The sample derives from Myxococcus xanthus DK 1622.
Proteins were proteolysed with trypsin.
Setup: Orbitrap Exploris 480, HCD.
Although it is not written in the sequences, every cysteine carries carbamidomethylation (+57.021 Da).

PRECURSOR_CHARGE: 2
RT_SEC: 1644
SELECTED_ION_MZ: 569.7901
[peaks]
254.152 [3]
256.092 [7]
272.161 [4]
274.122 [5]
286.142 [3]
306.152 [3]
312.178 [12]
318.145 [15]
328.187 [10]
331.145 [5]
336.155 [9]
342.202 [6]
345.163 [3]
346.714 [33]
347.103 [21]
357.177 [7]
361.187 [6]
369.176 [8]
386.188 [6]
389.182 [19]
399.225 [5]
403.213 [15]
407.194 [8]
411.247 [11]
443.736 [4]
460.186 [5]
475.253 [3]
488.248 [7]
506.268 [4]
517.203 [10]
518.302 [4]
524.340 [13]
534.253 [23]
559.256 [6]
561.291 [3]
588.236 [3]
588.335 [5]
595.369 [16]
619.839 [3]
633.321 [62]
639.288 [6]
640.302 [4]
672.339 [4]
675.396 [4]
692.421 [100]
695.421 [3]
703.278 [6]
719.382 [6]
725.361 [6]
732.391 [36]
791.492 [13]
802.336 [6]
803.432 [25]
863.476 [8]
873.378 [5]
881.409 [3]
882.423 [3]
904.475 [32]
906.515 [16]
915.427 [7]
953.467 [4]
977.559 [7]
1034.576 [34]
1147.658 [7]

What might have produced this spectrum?
SFTAVVMPMR - 0.99

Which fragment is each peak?
ion	m/z
y5	633.32
y6	732.39
y8	904.48
y7	803.43
y4	534.25
b4-H2O	389.18
b3-H2O	318.15
y3	403.21
b3	336.16
b4	407.19
b5-H2O	488.25
y3-NH3	386.19
y8-H2O²⁺	443.74
b5	506.27
internal-TAV	272.16
internal-TAV-H2O	254.15
Further peaks fit a co-eluting peptide: LVDACLGADVPALVHR (3+), giving y2 312.18, b3 328.19, b4 399.23, y3 411.25, b5 559.26, y5 595.37, b6 672.34, y6 692.42, y7 791.49, y8 906.52, b9 915.43, y9 977.56, y10 1034.58, y11 1147.66